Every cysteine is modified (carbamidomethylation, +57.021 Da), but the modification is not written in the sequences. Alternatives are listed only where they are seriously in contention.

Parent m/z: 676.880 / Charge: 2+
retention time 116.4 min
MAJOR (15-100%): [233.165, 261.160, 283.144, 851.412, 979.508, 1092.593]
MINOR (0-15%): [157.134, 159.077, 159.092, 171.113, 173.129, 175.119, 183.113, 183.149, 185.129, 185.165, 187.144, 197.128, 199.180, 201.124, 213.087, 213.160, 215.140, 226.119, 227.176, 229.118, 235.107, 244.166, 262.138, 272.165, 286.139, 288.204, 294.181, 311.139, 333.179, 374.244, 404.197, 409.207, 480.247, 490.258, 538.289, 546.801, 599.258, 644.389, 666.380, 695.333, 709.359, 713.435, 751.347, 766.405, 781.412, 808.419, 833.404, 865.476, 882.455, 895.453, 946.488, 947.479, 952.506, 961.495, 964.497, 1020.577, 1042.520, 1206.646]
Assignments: 262.138: y2 +DK, 333.179: y3 +A, 781.412: y7, 882.455: y8 +T, 979.508: y9 +P, 490.258: y9^2, 1092.593: y10 +L, 546.801: y10^2, 261.160: b2 +FI, 374.244: b3 +L, 709.359: b6 +PTD[+21.9819], 808.419: b7 +V, 1020.577: b9 +VL, 1206.646: b11 +AD, 961.495: y9-H2O, 538.289: y10-NH3^2, 233.165: a2, 157.134: internal-LA-CO, 185.129: internal-LA, 185.165: internal-VL-CO, 199.180: internal-IL-CO, 213.160: internal-VL, 227.176: internal-IL
Peptide: FILPTDVVLADK + a sodium ion in place of a proton (+21.982 Da) (site open) - probable, 90%
Neutral mass: 1351.745 Da

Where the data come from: Protein digestion was performed with trypsin. Instrument = Q Exactive.